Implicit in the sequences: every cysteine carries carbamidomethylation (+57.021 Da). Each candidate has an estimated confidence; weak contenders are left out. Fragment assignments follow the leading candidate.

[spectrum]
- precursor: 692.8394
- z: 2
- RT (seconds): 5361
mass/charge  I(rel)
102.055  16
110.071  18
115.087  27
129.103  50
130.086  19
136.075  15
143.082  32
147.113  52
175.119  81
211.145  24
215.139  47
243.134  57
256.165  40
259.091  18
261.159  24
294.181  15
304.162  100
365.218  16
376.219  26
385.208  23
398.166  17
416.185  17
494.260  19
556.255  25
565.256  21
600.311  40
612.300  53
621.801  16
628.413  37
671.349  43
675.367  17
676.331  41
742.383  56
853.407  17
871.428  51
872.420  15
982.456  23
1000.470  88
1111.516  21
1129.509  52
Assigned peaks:
* 147.113 = y_1
* 376.219 = y_3
* 600.311 = y_5
* 671.349 = y_6
* 742.383 = y_7
* 871.428 = y_8
* 1000.470 = y_9
* 1129.509 = y_10
* 565.256 = y_10 2+
* 621.801 = y_11 2+
* 143.082 = b_2
* 256.165 = b_3
* 385.208 = b_4
* 129.103 = y_1-H2O
* 130.086 = y_1-NH3
* 982.456 = y_9-H2O
* 556.255 = y_10-H2O 2+
* 115.087 = a_2
* 215.139 = internal LE-CO
* 243.134 = internal LE
* 259.091 = internal EE
* 102.055 = imm E
* 110.071 = imm H
Call: AALEEEAASHTQK
P(correct): 99%
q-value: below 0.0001
Protein match: Sperm-associated antigen 7 homolog (spag7, Q7SYJ9)
Position in protein: 142-154
Organism: Danio rerio
Precursor neutral mass: 1383.664 Da
Order taken from the database: S9-H10, T11-Q12

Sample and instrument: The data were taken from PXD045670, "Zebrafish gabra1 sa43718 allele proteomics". The sample derives from Danio rerio. Sample details: material: whole brain homogenate. The digestion used trypsin. Tandem mass spectra were obtained on Q Exactive.